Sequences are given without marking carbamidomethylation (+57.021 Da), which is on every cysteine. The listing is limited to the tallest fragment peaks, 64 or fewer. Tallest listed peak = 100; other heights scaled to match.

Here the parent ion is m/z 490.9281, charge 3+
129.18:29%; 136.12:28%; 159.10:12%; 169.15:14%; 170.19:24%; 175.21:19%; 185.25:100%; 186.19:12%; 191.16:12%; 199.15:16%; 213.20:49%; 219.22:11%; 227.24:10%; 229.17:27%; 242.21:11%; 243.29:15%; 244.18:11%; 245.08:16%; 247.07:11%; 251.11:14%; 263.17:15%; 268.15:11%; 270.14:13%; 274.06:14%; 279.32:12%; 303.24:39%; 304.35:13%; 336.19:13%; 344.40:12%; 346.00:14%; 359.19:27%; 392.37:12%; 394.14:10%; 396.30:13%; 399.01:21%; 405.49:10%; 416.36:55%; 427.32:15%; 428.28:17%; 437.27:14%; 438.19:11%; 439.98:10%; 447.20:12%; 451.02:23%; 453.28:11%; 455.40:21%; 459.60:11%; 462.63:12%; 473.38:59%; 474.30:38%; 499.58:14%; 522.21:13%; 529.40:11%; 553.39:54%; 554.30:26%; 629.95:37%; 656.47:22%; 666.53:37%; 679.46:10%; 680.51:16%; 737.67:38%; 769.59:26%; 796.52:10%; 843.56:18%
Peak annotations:
imm(Y): 136.12
y1: 175.21
a2: 185.25
b2: 213.20
y3: 303.24
y4: 416.36
y8^2+ or b9-H2O^2+: 451.02
y5: 553.39
y5 iso1: 554.30
y12^2+: 629.95
y6: 666.53
y13^2+: 679.46
y7: 737.67
Likeliest peptide: LVGADDYALHLAGR, probability 99%
Modifications: none
Chemical formula: C65H103N19O20
Calculated monoisotopic mass: 1469.7627 Da
Precursor mass error: -0.1 ppm
Matched intensity: 39%
Backbone bonds with an ion: 8 of 13
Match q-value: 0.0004
Measured neutral mass: 1469.762 Da

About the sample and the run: The protease here was trypsin. Fragmentation method: HCD. Fragment masses are of low resolution, good to about 0.5 m/z.